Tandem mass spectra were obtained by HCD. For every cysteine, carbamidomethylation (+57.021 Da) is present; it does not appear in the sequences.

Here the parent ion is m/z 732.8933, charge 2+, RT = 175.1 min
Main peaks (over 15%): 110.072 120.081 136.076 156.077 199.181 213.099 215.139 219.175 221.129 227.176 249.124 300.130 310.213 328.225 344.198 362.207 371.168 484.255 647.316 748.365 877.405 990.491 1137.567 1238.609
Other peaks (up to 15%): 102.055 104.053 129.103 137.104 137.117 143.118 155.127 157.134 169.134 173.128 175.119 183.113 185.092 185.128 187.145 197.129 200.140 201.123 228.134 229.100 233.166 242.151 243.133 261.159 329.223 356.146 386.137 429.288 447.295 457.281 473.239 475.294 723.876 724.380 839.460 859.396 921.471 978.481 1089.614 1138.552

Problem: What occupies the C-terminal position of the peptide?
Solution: Histidine [H].

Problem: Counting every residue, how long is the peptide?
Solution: A total of 13 residues.

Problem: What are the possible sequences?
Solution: ILTFLETYLASGH
ID confidence: 0.99
Next best: none found

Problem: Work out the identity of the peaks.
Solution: 156.077 -> y(1), 213.099 -> y(2), 300.130 -> y(3), 371.168 -> y(4), 484.255 -> y(5), 647.316 -> y(6), 748.365 -> y(7), 877.405 -> y(8), 990.491 -> y(9), 1137.567 -> y(10), 1238.609 -> y(11), 227.176 -> b(2), 328.225 -> b(3), 475.294 -> b(4), 859.396 -> y(8)-H2O, 310.213 -> b(3)-H2O, 457.281 -> b(4)-H2O, 199.181 -> a(2), 447.295 -> a(4), 724.380 -> parent-NH3 2+, 157.134 -> LA-CO internal, 185.128 -> LA internal, 187.145 -> LT-CO internal, 197.129 -> LT-H2O internal, 215.139 -> LT internal, 221.129 -> TF-CO internal, 233.166 -> FL-CO internal, 243.133 -> LE internal, 249.124 -> TF internal, 261.159 -> FL internal, 344.198 -> LTF-H2O internal, 362.207 -> LTF internal, 102.055 -> imm. E, 110.072 -> imm. H, 120.081 -> imm. F, 136.076 -> imm. Y

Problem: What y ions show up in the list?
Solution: y1, y2, y3, y4, y5, y6, y7, y8, y9, y10 and y11.

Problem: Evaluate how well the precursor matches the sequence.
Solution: The theoretical m/z is 732.8903, which gives an error of +4.1 ppm.